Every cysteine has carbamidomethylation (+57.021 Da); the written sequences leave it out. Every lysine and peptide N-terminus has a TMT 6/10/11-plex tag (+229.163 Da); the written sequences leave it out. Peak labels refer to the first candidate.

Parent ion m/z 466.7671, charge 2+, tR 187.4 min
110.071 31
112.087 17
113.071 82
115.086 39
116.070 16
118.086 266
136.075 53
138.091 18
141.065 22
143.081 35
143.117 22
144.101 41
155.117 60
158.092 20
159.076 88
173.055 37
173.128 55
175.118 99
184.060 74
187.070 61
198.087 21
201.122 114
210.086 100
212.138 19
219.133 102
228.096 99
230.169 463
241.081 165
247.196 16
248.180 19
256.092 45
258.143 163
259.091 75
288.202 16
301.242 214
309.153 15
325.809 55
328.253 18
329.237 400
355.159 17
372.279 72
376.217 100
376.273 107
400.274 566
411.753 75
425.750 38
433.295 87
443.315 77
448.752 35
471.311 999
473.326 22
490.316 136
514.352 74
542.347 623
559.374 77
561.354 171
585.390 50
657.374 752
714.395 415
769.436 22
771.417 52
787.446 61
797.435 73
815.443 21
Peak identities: y1 (118.086), y2 (219.133), b1 (329.237), b2 (400.274), b3 (471.311), b4 (542.347), b5 (657.374), b6 (714.395), b7 (815.443), y2-H2O (201.122), y3-H2O (258.143), b7-H2O (797.435), a1 (301.242), a2 (372.279), a3 (443.315), a4 (514.352), a7 (787.446), internal-AA-CO (115.086), internal-GT-H2O (141.065), internal-AA (143.081), internal-GT (159.076), internal-N(deam)G (173.055), internal-AN(deam) (187.070), intact tag (230.169)
Proposed peptide: VAAAN(deam)GTV - 0.99
Formula: C37[13C]4H70N9[15N]O14
Error: +2.0 ppm
Backbone bonds with an ion: 7 of 7
Precursor neutral mass: 931.520 Da

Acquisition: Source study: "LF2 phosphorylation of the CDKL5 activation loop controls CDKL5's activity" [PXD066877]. The sample under study is from Chlamydomonas reinhardtii. The study asks how the kinase CDKL5 (LF5) is activated by LF2 and how its loss changes cilia in Chlamydomonas. Purified flagella from wild type and lf5 mutant cells, along with CDKL5 mutant and rescued strains, were compared by TMT-labelled proteomics and phosphoproteomics. Each run holds a TMT mix of several strains. Experimental condition: method: TMT 6-plex, Q Exactive Plus. The digestion used trypsin. Note that fragmentation was by HCD.